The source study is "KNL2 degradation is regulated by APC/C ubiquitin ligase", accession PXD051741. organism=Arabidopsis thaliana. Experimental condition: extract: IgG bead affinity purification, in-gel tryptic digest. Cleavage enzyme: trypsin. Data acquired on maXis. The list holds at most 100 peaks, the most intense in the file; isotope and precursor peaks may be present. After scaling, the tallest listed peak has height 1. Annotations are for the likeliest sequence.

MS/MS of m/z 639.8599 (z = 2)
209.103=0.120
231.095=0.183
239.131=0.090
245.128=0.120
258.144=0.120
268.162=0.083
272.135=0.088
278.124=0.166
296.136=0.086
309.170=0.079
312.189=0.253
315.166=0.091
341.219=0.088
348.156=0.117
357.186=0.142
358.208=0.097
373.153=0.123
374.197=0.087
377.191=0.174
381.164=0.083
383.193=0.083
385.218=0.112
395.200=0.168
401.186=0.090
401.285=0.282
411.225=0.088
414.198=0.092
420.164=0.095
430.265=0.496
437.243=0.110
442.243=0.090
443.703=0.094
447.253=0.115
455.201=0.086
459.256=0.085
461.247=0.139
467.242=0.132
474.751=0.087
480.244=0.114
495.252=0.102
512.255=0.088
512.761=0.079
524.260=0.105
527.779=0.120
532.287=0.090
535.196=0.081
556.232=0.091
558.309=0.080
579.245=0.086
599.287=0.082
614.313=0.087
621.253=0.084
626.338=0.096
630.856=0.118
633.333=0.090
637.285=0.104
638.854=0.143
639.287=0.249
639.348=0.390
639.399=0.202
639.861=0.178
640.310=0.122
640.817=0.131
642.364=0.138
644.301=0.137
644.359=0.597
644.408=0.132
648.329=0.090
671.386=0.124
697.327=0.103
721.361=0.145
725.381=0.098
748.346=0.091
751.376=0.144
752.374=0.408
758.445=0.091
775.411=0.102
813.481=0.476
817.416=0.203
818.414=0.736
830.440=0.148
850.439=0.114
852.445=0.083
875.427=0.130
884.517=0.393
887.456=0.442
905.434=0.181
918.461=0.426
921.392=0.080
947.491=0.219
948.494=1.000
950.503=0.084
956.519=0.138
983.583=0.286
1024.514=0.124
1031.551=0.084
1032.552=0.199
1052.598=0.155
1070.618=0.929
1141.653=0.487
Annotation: [(401.285, "y3"), (813.481, "y7"), (884.517, "y8"), (983.583, "y9"), (1070.618, "y10"), (1141.653, "y11"), (209.103, "b2"), (296.136, "b3"), (395.200, "b4"), (1052.598, "y10-H2O"), (278.124, "b3-H2O"), (377.191, "b4-H2O"), (630.856, "p-H2O++"), (639.861, "p++"), (258.144, "int(ASV)"), (268.162, "int(VAP)")]
Assignment: HASVAPVTDIIR
Probability: 99%
Next best: none
Modified residues: none
Elemental formula: C56H95N17O17
Monoisotopic mass: 1277.7092 Da
Precursor error: -3.1 ppm
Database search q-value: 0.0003
Neutral mass: 1277.705 Da